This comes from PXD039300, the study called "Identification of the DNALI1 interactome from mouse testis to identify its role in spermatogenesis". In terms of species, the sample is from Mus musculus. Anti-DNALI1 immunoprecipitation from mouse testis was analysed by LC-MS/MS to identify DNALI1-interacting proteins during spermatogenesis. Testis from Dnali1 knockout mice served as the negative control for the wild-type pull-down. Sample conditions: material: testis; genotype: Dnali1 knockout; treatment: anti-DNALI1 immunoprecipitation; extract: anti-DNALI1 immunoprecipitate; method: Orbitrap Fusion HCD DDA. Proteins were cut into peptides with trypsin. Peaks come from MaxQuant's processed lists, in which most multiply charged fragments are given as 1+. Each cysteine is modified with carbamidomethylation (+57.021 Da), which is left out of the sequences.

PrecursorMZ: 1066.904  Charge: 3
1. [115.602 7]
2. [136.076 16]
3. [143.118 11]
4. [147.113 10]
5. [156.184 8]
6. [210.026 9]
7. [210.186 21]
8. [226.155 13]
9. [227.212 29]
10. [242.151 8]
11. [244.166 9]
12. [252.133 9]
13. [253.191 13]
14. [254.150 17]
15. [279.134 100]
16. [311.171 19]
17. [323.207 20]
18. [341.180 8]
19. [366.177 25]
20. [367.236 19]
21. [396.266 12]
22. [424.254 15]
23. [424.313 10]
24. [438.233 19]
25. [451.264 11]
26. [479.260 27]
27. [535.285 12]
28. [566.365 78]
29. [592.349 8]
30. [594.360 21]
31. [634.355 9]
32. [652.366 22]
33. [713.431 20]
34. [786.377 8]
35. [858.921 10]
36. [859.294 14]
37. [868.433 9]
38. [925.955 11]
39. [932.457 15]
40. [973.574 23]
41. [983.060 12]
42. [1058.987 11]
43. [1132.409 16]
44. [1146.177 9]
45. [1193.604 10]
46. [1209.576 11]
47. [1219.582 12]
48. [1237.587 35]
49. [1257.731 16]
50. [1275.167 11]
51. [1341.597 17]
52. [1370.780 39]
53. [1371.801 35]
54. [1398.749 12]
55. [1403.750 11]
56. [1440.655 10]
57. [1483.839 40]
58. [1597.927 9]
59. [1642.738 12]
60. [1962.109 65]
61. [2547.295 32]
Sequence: (fo)-IPKPSTPPGSSCPPGNILGGPSVFIFPPKPK (0.35)
Ions assigned:
147.11	y1
244.17	y2
566.37	y5
713.43	y6
973.57	y8
1370.78	y13
1483.84	y14
1962.11	y19
2547.30	y25
367.24	b3
652.37	b6
1237.59	b12
226.16	y2-H2O
634.36	b6-H2O
1219.58	b12-H2O
252.13	internal PPG
323.21	internal PKP
341.18	internal GPSV
366.18	internal PPGN
479.26	internal PPGNI